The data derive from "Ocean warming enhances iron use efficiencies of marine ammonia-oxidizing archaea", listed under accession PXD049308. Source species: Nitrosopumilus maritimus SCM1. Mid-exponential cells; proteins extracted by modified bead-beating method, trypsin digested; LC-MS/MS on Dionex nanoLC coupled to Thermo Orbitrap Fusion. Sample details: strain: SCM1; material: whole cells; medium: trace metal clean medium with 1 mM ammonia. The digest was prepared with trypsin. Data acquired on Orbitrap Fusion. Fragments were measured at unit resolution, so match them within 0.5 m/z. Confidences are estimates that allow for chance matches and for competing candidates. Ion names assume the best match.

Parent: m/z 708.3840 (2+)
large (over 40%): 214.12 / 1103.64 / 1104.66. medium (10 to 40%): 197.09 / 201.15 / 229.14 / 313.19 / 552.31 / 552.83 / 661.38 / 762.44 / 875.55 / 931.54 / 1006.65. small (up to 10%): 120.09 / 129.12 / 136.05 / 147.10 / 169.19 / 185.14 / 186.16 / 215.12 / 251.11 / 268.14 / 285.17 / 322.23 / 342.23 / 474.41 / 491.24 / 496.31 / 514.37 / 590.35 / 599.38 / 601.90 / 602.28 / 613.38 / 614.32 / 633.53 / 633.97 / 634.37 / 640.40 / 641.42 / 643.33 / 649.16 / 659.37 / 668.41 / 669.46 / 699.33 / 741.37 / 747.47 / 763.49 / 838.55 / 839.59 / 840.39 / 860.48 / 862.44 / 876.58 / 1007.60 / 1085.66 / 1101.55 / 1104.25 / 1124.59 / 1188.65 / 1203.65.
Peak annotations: 147.10 = y1 +K, 491.24 = y4 +QSE, 590.35 = y5 +V, 661.38 = y6 +A, 762.44 = y7 +T, 875.55 = y8 +L, 1006.65 = y9 +M, 1103.64 = y10 +P, 552.31 = y10^2, 601.90 = y11^2 +V, 214.12 = b2 +VN, 313.19 = b3 +V, 129.12 = y1-18, 643.33 = y6-18, 1085.66 = y10-18, 197.09 = b2-17, 186.16 = a2, 285.17 = a3, 763.49 = y7+i, 876.58 = y8+i, 1007.60 = y9+i
Matches:
1. VNVPMLTAVQSEK | 0.99
Calculated monoisotopic mass: 1414.7490 Da
Explained intensity: 56%
Bond coverage: 9 of 12